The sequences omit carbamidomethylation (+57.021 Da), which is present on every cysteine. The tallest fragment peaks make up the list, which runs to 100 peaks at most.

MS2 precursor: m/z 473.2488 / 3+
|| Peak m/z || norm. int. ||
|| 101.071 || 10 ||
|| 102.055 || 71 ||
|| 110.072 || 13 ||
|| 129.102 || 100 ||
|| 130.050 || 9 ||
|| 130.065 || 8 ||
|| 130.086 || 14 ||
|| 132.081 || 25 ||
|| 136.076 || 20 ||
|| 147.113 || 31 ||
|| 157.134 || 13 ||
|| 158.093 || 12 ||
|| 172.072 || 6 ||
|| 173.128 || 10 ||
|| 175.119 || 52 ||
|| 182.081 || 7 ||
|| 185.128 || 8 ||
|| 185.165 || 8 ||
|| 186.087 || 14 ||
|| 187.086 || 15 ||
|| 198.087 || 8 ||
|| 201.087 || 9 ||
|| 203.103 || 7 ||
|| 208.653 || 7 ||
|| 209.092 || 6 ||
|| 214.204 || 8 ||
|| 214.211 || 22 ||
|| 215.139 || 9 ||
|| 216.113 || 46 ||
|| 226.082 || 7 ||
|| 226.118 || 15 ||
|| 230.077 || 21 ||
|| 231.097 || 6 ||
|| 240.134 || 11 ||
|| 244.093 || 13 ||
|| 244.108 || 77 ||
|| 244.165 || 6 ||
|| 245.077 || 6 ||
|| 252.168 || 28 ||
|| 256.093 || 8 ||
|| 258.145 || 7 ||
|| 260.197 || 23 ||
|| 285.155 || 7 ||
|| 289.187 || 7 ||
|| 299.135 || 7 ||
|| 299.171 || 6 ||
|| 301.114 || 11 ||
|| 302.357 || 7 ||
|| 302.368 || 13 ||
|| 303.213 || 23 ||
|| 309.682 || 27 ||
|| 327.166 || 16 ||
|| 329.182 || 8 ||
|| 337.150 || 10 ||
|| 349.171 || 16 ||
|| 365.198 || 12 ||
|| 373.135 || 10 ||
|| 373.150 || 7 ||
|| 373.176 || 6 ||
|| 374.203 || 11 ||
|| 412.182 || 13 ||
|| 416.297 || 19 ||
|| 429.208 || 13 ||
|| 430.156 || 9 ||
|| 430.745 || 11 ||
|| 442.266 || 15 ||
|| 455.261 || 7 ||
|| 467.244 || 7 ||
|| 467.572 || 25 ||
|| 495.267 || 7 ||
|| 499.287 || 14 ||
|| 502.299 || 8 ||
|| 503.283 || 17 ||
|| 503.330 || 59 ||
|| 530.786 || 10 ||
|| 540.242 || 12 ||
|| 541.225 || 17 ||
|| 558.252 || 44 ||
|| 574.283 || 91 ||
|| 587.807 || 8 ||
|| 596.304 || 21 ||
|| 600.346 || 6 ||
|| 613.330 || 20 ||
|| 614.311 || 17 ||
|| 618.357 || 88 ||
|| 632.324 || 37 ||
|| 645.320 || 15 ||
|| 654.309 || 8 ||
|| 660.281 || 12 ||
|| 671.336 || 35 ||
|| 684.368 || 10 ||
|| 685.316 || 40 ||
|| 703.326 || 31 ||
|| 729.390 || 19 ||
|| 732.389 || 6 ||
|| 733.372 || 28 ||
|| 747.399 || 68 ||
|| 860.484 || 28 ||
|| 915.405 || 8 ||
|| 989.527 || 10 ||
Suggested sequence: KDNAELQ(deam)DSLKR
Certainty: 99%
Molecular formula: C58H100N18O23
Theoretical neutral mass: 1416.7209 Da
Precursor error: +2.6 ppm
Intensity explained: 43%
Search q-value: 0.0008
Order not shown by the fragments: none
Ions assigned: E immonium = 102.055, y(1)-NH3 = 158.093, y(1) = 175.119, y(3)²⁺ = 208.653, b(2)-H2O = 226.118, y(4)²⁺ = 252.168, internal DNA = 301.114, y(2) = 303.213, y(5)²⁺ = 309.682, b(6)-H2O²⁺ = 327.166, y(6)-H2O²⁺ = 365.198, y(6)²⁺ = 374.203, b(4)-NH3 = 412.182, y(3) = 416.297, b(4) = 429.208, internal DNAE = 430.156, y(7)²⁺ = 430.745, p-H2O³⁺ = 467.244, p-NH3³⁺ = 467.572, y(8)²⁺ = 495.267, y(4) = 503.330, y(9)²⁺ = 530.786, b(5)-H2O = 540.242, b(5)-NH3 = 541.225, b(5) = 558.252, y(10)²⁺ = 587.807, y(5)-H2O = 600.346, y(5) = 618.357, y(11)²⁺ = 645.320, b(6)-NH3 = 654.309, b(6) = 671.336, y(6)-H2O = 729.390, y(6) = 747.399, y(7) = 860.484, b(8) = 915.405, y(8) = 989.527

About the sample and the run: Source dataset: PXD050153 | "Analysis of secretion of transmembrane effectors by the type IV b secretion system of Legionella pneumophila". Biological source: Legionella pneumophila. Protein cleavage by trypsin. Run on Q Exactive, fragmented with HCD.